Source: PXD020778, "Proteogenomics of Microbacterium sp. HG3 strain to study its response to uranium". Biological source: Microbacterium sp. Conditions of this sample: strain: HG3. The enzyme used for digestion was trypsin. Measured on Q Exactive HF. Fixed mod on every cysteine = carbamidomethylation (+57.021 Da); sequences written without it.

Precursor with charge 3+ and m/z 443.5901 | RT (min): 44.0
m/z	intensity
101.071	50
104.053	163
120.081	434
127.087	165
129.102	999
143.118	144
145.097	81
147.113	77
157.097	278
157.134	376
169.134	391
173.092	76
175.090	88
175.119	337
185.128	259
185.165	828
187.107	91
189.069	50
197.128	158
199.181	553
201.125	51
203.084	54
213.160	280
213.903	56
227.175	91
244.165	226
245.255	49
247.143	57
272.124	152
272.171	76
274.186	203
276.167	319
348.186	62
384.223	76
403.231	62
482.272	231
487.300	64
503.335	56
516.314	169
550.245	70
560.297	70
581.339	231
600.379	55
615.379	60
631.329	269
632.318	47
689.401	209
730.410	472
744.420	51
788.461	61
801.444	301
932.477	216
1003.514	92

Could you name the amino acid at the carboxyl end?
R (arginine).

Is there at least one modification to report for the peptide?
No, there is none to report.

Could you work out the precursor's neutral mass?
The neutral mass is 1327.748 Da, from (m/z − 1.00728) × 3.

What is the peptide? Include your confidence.
#1 VLIAMGLACKPR	very strong

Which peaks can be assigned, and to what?
- 175.12: y1
- 272.17: y2
- 560.30: y4
- 631.33: y5
- 744.42: y6
- 801.44: y7
- 932.48: y8
- 1003.51: y9
- 213.16: b2
- 185.17: a2
- 104.05: Imm-M

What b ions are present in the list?
b2.

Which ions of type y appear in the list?
y1, y2, y4, y5, y6, y7, y8 and y9.

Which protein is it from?
ABC transporter ATP-binding protein (F6W70_01135, A0AAD3X2K3, Microbacterium maritypicum), residues 166 to 177 (shared; other genes: 3).